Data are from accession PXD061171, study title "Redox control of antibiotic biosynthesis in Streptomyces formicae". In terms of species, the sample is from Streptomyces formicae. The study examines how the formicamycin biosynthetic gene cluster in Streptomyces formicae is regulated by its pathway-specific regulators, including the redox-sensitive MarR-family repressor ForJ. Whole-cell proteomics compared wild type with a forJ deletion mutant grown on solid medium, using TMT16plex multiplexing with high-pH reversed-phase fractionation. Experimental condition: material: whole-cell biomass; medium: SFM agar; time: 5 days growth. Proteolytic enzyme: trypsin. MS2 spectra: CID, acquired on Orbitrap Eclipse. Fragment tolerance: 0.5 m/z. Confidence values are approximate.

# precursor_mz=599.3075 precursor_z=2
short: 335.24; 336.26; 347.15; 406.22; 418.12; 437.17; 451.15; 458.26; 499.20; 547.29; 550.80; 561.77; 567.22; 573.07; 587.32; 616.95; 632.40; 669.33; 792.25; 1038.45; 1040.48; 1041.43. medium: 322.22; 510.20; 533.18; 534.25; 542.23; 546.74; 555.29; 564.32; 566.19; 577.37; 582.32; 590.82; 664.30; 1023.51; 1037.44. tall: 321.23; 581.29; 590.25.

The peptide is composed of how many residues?
It contains 7 residues.

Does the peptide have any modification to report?
Yes, the following: a TMTpro tag on the N-terminus.

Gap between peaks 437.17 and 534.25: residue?
The residue mass of proline (P) is 97.05, which matches the gap of 97.08.

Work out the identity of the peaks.
437.17: y3 +FDR
534.25: y4 +P
664.30: b3 +[TMTpro]-ETE
1023.51: b6 +PFD
406.22: a1
590.25: p-H2O++

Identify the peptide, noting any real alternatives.
[TMTpro]-ETEPFDR
Reliability: good

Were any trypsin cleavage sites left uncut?
There are none.

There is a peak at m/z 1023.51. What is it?
For m/z 1023.51, the assignment is b6: the first 6 residues (ETEPFD), charge 1+.

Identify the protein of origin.
isochorismate synthase (KY5_3429, A0A291QAC0), residues 327 to 333.